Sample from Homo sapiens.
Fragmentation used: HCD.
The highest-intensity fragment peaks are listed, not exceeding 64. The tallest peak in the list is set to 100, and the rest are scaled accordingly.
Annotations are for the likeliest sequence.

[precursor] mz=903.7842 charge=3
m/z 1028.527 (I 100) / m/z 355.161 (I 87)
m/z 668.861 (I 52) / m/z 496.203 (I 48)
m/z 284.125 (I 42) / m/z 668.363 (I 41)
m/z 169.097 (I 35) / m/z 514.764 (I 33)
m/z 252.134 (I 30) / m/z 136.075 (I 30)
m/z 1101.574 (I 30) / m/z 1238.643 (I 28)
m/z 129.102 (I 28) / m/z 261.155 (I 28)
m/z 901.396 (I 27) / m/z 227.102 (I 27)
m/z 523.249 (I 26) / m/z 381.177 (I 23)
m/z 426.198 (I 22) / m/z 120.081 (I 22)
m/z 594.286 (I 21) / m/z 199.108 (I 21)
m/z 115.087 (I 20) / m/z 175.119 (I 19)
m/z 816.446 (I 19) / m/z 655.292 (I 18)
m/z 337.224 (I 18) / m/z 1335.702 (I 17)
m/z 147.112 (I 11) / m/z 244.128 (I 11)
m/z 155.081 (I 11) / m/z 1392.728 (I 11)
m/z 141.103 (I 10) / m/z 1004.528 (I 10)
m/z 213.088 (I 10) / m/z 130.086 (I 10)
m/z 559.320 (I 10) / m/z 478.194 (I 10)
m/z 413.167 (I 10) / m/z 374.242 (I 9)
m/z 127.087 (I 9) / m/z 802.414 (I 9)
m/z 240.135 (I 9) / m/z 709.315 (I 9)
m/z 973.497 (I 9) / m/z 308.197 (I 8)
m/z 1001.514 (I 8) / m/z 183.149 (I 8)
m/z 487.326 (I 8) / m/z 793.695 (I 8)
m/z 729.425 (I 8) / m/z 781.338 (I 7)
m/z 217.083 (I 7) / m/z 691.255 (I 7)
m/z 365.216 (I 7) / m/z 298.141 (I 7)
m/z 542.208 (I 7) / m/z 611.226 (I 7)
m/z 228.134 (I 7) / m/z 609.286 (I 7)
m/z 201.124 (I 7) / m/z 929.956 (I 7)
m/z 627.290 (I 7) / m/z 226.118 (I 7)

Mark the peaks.
y1 +K 147.112 | y2 +N 261.155 | y3 +L 374.242 | y4 +L 487.326 | y9 1028.527 | y9++ 514.764 | y11 +PI 1238.643 | y12 +P 1335.702 | y12++ 668.363 | y13 +G 1392.728 | b3 +ADP 284.125 | b4 +A 355.161 | b6 +PA 523.249 | b7 +A 594.286 | b8 +D 709.315 | y1-H2O 129.102 | y1-NH3 130.086 | y2-NH3 244.128 | y15-NH3++ 802.414 | int. PG-CO 127.087 | int. PA-CO 141.103 | int. PG 155.081 | int. PA 169.097 | int. PE-CO 199.108 | int. DP 213.088 | int. PE 227.102 | int. LN 228.134 | int. APA 240.135 | int. PGP 252.134 | int. PEA 298.141 | int. PPI 308.197 | int. IGPP 365.216 | int. DPAP 381.177 | int. PEAD 413.167 | int. PGPED 496.203 | int. PEADE 542.208 | int. PGPEDI 609.286 | int. PEADEL 655.292 | y12++ iso1 668.861

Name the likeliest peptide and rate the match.
- ADPAPAADPGPEDIGPPIPEADELLNK (prob. 98%)

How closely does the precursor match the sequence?
Theoretical m/z 903.7800; mass error +4.7 ppm.

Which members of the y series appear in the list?
y1, y2, y3, y4, y9, y11, y12 and y13.

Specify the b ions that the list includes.
b3, b4, b6, b7 and b8.

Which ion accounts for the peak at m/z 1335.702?
m/z 1335.702 is due to y12, that is, the last 12 residues (PPIPEADELLNK), charge 1+.